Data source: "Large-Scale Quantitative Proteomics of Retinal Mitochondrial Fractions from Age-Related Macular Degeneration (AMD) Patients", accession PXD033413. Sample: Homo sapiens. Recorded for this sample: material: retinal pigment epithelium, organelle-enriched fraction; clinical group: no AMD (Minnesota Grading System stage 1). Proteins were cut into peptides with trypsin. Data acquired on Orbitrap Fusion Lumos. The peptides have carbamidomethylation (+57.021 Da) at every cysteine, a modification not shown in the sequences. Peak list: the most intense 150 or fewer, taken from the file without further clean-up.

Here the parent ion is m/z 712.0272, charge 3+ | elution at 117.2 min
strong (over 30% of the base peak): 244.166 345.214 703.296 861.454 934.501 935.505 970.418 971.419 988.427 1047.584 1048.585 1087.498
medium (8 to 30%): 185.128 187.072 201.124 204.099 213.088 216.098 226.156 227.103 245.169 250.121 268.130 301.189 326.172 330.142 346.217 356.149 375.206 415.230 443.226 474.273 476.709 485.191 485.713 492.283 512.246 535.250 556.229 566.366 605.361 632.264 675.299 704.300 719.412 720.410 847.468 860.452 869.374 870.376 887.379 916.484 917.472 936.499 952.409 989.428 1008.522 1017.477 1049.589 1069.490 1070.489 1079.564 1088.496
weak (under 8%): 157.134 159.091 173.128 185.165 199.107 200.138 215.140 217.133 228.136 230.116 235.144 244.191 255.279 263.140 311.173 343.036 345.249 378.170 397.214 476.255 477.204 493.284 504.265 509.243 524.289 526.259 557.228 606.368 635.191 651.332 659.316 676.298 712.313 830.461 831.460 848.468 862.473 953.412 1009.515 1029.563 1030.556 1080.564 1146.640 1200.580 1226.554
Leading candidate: FPEEEAPSTVLSQNLFTPK
Reliability: 99%
Other candidates: none close
Modifications: none | Theoretical neutral mass: 2133.0630 Da | Precursor mass error: -1.5 ppm | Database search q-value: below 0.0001
Fragment matches:
mz,ion
173.128,int(TV-CO)
199.107,int(TP)
200.138,int(NL-CO)
201.124,int(TV)
216.098,int(SQ)
217.133,a2
226.156,y2-H2O
227.103,int(PE)
228.136,int(NL)
244.166,y2
245.169,y2 isotope
330.142,int(SQN)
345.214,y3
346.217,y3 isotope
356.149,int(PEE)
375.206,int(NLF)
415.230,y7-H2O^2
443.226,int(LSQN)
474.273,y4-H2O
485.191,int(PEEE)
492.283,y4
493.284,y4 isotope
524.289,y9^2
556.229,int(PEEEA)
557.228,int(PEEEA) isotope
605.361,y5
606.368,y5 isotope
632.264,b5
675.299,a6
676.298,a6 isotope
703.296,b6
704.300,b6 isotope
719.412,y6
720.410,y6 isotope
847.468,y7
848.468,y7 isotope
869.374,b8-H2O
870.376,b8-H2O isotope
887.379,b8
916.484,y8-H2O
917.472,y8-NH3
934.501,y8
935.505,y8 isotope
970.418,b9-H2O
971.419,b9-H2O isotope
988.427,b9
989.428,b9 isotope
1029.563,y9-H2O
1030.556,y9-NH3
1047.584,y9
1048.585,y9 isotope
1049.589,y9 2nd isotope
1069.490,b10-H2O
1070.489,b10-H2O isotope
1087.498,b10
1088.496,b10 isotope
1200.580,b11